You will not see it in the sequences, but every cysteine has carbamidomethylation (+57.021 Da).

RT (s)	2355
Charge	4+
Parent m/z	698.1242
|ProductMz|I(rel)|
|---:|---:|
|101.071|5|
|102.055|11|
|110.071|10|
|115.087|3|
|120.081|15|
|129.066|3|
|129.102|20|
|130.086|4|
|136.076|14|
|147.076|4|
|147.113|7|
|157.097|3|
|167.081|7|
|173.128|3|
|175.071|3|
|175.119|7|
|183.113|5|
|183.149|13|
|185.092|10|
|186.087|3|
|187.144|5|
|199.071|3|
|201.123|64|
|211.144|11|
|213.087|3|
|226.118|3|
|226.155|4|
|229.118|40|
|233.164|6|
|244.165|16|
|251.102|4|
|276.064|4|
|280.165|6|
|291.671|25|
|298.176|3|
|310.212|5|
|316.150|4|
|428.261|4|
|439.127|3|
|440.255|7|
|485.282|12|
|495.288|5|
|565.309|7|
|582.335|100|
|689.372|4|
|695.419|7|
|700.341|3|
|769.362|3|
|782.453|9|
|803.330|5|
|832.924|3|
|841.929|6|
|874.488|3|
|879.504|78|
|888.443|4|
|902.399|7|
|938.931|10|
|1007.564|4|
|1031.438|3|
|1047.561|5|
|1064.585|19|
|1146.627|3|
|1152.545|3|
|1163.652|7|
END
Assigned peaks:
175.119,y(1)+
428.261,y(4)+
485.282,y(5)+
582.335,y(6)+
291.671,y(6)++
695.419,y(7)+
782.453,y(8)+
879.504,y(9)+
440.255,y(9)++
1007.564,y(10)+
1064.585,y(11)+
1163.652,y(12)+
229.118,b(2)+
316.150,b(3)+
1031.438,b(10)+
565.309,y(6)-NH3+
1047.561,y(11)-NH3+
1146.627,y(12)-NH3+
201.123,a(2)+
129.102,int VG-CO
147.076,int SS-CO
157.097,int VG
167.081,int PS-H2O
175.071,int SS
183.149,int PI-CO
185.092,int PS
186.087,int GQ
211.144,int PI
226.118,int QP
280.165,int PSI-H2O
298.176,int PSI
310.212,int PIV
495.288,int PIVGQ
101.071,imm. Q
102.055,imm. E
110.071,imm. H
120.081,imm. F
Candidate: VESSSGEAFHVGKTPIVGQPSIPGGPVR (0.90)
Modified residues: none
Formula: C123H197N35O39
Error: +6.1 ppm
From protein: Alpha-2-HS-glycoprotein (AHSG, P12763)
Location: 321-348
Residues whose order the peaks leave open: V1-E2, S4-H10, V11-I16, G25-V27

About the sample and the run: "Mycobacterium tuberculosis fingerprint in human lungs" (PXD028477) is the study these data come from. The study's record names Homo sapiens and Mycobacterium tuberculosis H37Rv. Recorded for this sample: material: exhaled breath condensate; extract: total protein, trypsin digest. Protein digestion was performed with trypsin. Measurements were performed with Q Exactive HF-X as the instrument.